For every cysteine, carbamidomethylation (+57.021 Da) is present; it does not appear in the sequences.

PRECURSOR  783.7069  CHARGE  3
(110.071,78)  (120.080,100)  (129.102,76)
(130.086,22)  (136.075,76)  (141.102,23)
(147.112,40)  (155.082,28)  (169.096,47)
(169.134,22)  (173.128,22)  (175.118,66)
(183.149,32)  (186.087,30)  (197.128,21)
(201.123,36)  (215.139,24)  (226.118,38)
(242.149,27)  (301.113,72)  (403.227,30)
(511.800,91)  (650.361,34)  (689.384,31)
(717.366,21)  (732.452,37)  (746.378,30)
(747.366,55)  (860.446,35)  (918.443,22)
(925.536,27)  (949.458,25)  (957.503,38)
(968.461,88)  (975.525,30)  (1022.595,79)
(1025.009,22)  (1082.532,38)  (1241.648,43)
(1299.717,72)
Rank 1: ANDITDEVLDGLNPIQTDVER, carrying a sodium ion in place of a proton (+21.982 Da) at an undetermined site (confidence 0.90)
Observed mass: 2348.099 Da
Marked peaks: y1 (175.118), y3 (403.227), y6 (747.366), y7 (860.446), y8 (957.503), y11 (1241.648), y13(2+) (746.378), y17(2+) (968.461), y18(2+) (1025.009), y19(2+) (1082.532), b2 (186.087), b3 (301.113)

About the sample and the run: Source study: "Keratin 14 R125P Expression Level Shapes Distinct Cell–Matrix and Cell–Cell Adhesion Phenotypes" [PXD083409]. The sample material stems from Homo sapiens. Recorded for this sample: material: integrin adhesion complexes from keratinocytes; time: 72 h culture; extract: DTBP-crosslinked integrin adhesion complex isolation, in-gel trypsin digestion. Cleaved with trypsin. The measurements were made on Q Exactive HF.